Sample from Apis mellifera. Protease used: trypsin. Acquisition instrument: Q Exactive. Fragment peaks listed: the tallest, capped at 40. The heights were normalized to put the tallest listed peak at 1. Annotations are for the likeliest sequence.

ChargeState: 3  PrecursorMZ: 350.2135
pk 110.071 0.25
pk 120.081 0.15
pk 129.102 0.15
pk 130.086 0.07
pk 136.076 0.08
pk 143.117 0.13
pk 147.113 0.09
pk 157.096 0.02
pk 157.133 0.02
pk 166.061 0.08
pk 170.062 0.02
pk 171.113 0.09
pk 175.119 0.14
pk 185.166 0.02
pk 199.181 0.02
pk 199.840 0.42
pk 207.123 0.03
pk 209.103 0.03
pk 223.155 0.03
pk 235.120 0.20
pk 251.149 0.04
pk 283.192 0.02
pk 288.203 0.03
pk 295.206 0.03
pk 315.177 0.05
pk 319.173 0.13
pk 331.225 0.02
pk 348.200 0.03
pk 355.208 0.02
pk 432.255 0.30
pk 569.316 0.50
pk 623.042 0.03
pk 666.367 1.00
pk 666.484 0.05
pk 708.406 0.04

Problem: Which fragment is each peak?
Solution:
175.119: y1
319.173: y3
432.255: y4
569.316: y5
666.367: y6
157.096: b2
129.102: a2
143.117: int. GL-CO
171.113: int. GL
207.123: int. PH-CO
223.155: int. HL-CO
235.120: int. PH
251.149: int. HL
348.200: int. LPH
110.071: imm(H)

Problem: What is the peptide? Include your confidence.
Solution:
  VGLLPHLGSR (confidence 99%)

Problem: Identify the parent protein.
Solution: Moesin/ezrin/radixin homolog 1 (LOC408792, A0A7M7L620), residues 324 to 333.

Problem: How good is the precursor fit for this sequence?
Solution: With a calculated m/z of 350.2136, the error comes to -0.2 ppm.

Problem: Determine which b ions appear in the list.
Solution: b2.

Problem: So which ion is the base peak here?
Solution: m/z 666.367 represents y6, namely the last 6 residues (PHLGSR), charge 1+.